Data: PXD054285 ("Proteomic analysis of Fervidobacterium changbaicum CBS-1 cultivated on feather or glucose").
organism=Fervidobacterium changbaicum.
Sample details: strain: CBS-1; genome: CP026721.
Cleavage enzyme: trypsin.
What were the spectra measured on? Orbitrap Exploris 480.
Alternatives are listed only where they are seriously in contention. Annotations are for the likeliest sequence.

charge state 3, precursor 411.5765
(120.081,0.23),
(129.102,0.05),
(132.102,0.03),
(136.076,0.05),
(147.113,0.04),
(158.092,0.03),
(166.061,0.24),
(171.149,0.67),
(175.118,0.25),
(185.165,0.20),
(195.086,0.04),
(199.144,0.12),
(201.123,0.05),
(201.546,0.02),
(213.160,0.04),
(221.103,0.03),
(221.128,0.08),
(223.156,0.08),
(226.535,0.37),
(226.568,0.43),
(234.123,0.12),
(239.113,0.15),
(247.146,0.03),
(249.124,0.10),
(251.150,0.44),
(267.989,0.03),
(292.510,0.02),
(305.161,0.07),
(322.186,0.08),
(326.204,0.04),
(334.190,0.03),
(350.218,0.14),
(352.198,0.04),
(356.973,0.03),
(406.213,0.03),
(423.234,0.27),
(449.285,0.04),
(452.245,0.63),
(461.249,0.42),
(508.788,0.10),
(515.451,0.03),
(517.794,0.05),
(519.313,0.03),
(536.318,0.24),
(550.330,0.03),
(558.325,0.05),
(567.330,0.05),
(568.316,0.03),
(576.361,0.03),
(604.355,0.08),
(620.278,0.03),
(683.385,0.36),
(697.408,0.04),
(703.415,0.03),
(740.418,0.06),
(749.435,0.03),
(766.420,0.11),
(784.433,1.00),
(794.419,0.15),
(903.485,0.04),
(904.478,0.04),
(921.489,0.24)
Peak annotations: y1 at 175.118 | y2 at 322.186 | y3 at 423.234 | y4 at 536.318 | y5 at 683.385 | y6 at 784.433 | y7 at 921.489 | y7++ at 461.249 | y8++ at 517.794 | y9++ at 567.330 | b2 at 199.144 | b4 at 449.285 | b5 at 550.330 | b6 at 697.408 | y1-NH3 at 158.092 | y2-NH3 at 305.161 | y6-H2O at 766.420 | y7-H2O at 903.485 | y7-H2O++ at 452.245 | y8-H2O++ at 508.788 | y9-H2O++ at 558.325 | a2 at 171.149 | internal-VI-CO at 185.165 | internal-VI at 213.160 | internal-HT-H2O at 221.103 | internal-TF-CO at 221.128 | internal-IH-CO at 223.156 | internal-HT at 239.113 | internal-TF at 249.124 | internal-IH at 251.150 | internal-VIH at 350.218 | internal-IHT at 352.198 | imm(F) at 120.081
Candidate: VVIHTFLTFR, confident, 99%
Elemental formula: C60H93N15O13; Mass error: -0.0 ppm; Bond coverage: 9 of 9; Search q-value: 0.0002; Protein: ATP-binding protein (CBS1_04360, A0ABX5QRN0); Protein positions: 21-30; Precursor neutral mass: 1231.708 Da; Order taken from the database: none